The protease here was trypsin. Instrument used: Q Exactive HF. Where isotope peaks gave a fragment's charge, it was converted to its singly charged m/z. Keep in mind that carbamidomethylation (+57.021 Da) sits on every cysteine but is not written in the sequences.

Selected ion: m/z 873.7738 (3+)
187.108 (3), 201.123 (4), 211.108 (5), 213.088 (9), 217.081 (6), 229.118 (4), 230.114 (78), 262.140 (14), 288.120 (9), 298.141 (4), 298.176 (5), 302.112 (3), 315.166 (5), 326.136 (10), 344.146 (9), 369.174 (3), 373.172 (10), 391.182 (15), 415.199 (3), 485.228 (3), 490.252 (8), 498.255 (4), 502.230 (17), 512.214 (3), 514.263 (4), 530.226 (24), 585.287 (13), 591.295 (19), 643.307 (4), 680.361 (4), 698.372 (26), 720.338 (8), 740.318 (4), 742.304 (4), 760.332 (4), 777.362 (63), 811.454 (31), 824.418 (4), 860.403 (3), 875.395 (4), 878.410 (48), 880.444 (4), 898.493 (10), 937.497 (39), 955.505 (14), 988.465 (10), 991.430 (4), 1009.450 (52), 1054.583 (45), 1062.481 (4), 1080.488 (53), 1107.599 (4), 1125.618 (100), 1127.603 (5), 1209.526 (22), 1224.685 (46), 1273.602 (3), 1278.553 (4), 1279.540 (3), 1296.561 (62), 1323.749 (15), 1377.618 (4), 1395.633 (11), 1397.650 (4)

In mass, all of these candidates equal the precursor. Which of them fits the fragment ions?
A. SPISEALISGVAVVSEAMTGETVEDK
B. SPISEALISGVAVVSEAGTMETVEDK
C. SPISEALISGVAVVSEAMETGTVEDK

Option A: SPISEALISGVAVVSEAMTGETVEDK.

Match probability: 0.99
Fragment annotation: 187.108 = VS internal; 201.123 = IS internal; 211.108 = VE-H2O internal; 217.081 = SE internal; 229.118 = VE internal; 262.140 = y2; 288.120 = SEA internal; 298.176 = b3; 315.166 = SGVA internal; 326.136 = VED-H2O internal; 344.146 = VED internal; 373.172 = y3-H2O; 391.182 = y3; 490.252 = y4; 498.255 = PISEA internal; 585.287 = b6; 591.295 = y5; 680.361 = b7-H2O; 698.372 = b7; 720.338 = y6; 760.332 = y7-NH3; 777.362 = y7; 811.454 = b8; 860.403 = y8-H2O; 878.410 = y8; 898.493 = b9; 937.497 = b10-H2O; 955.505 = b10; 991.430 = y9-H2O; 1009.450 = y9; 1054.583 = b11; 1062.481 = y10-H2O; 1080.488 = y10; 1107.599 = b12-H2O; 1125.618 = b12; 1209.526 = y11; 1224.685 = b13; 1278.553 = y12-H2O; 1279.540 = y12-NH3; 1296.561 = y12; 1323.749 = b14; 1377.618 = y13-H2O; 1395.633 = y13